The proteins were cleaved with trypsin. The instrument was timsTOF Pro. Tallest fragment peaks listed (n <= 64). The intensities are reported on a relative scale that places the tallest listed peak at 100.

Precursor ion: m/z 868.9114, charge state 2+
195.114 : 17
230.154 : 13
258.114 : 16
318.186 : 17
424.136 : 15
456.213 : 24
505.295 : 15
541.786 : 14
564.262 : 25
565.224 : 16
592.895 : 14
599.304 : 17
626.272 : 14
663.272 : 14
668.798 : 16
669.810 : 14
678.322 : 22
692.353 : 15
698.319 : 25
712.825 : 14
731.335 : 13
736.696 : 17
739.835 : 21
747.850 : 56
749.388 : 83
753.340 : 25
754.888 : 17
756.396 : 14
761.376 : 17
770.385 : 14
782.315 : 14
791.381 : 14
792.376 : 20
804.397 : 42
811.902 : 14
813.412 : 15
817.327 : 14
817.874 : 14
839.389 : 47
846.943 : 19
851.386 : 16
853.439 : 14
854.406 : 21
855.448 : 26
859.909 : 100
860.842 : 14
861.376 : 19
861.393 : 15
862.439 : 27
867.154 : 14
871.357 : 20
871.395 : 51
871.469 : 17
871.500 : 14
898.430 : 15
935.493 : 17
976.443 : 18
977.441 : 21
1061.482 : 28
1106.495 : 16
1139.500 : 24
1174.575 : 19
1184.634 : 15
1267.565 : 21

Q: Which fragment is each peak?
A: 564.262 is y4; 698.319 is y10(2+); 747.850 is y11(2+); 761.376 is b6; 804.397 is y12(2+); 839.389 is y6; 859.909 is prec-18(2+); 898.430 is b7; 976.443 is y7; 977.441 is y7 M+1; 1139.500 is y8; 1267.565 is y9

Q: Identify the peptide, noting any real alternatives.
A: ELVQQYHQFQC[Propionamide]SR
Confidence: 0.99

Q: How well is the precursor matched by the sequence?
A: Since the calculated m/z is 868.9123, the error works out to -1.0 ppm.

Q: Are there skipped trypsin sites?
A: No, none.

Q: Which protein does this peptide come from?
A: BRISC and BRCA1-A complex member 2 (BABAM2, Q9NXR7), residues 119 to 131.